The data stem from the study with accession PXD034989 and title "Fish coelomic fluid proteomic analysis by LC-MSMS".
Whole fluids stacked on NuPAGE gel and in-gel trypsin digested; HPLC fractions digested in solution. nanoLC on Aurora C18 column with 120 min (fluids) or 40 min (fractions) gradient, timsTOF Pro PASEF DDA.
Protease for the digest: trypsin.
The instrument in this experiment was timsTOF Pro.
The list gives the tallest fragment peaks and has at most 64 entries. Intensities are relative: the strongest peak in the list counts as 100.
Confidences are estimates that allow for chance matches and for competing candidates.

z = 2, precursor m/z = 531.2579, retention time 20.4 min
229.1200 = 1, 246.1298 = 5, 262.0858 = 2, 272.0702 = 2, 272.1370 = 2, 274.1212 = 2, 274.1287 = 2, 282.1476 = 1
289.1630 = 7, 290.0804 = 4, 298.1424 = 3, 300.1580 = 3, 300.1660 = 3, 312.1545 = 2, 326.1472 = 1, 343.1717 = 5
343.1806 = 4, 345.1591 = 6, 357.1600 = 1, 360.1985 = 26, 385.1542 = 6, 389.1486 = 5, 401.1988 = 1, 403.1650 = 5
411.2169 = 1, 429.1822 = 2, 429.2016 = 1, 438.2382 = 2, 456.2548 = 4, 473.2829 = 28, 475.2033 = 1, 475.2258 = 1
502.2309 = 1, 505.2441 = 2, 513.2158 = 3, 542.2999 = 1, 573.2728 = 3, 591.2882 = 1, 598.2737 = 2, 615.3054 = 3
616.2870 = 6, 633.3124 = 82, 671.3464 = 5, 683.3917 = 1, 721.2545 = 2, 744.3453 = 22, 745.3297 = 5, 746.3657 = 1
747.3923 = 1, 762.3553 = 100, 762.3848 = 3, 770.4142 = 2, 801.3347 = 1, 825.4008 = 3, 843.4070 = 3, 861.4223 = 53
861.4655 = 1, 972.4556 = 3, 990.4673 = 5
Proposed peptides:
- AEVEC[Carbamidomethyl]LAGGR [0.99]
Modifications: carbamidomethylation on C5
Mass error: +3.9 ppm
Matched intensity: 85%
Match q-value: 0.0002
Protein: Complement factor H (A0A8C9YDB2)
Location: 746-755
Measured neutral mass: 1060.501 Da
Residues the ladder does not order: G8-R10
Ions assigned:
y3: 289.16
y4: 360.20
y5: 473.28
y6: 633.31
y7: 762.36
y8: 861.42
y9: 990.47
b3: 300.16
b4: 429.20
y3-NH3: 272.14
y4-NH3: 343.17
y5-NH3: 456.25
y6-NH3: 616.29
y7-H2O: 744.35
y7-NH3: 745.33
y8-H2O: 843.41
y9-H2O: 972.46
b3-H2O: 282.15
int(EV): 229.12
int(EC[Carbamidomethyl]-CO): 262.09
int(EC[Carbamidomethyl]-H2O): 272.07
int(C[Carbamidomethyl]L): 274.12
int(EC[Carbamidomethyl]): 290.08
int(C[Carbamidomethyl]LA): 345.16
int(EC[Carbamidomethyl]L-H2O): 385.15
int(VEC[Carbamidomethyl]): 389.15
int(EC[Carbamidomethyl]L): 403.17
int(VEC[Carbamidomethyl]L): 502.23